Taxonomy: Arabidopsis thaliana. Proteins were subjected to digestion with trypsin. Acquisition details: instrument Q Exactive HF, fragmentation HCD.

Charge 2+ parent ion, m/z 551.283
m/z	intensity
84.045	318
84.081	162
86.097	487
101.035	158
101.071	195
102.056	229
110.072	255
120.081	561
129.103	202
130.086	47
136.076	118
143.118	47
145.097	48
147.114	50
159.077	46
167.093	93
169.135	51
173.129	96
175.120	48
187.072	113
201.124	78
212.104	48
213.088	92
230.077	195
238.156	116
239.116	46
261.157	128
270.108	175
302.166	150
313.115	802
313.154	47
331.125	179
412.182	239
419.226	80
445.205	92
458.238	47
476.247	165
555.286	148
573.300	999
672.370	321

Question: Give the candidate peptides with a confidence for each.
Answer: (+43.01)-GETVVPGGTGGK - highly likely

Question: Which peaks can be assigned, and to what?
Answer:
84.045: immonium E-H2O
84.081: immonium K-NH3
101.035: b1
102.056: immonium E
129.103: y1-H2O
130.086: y1-NH3
147.114: y1
159.077: internal GT
173.129: internal TV-CO
201.124: internal TV
212.104: internal PGG
230.077: b2
261.157: y3
313.115: b3-H2O
313.154: internal PGGT
331.125: b3
412.182: b4-H2O
419.226: y5
458.238: y6-H2O
476.247: y6
555.286: y7-H2O
573.300: y7
672.370: y8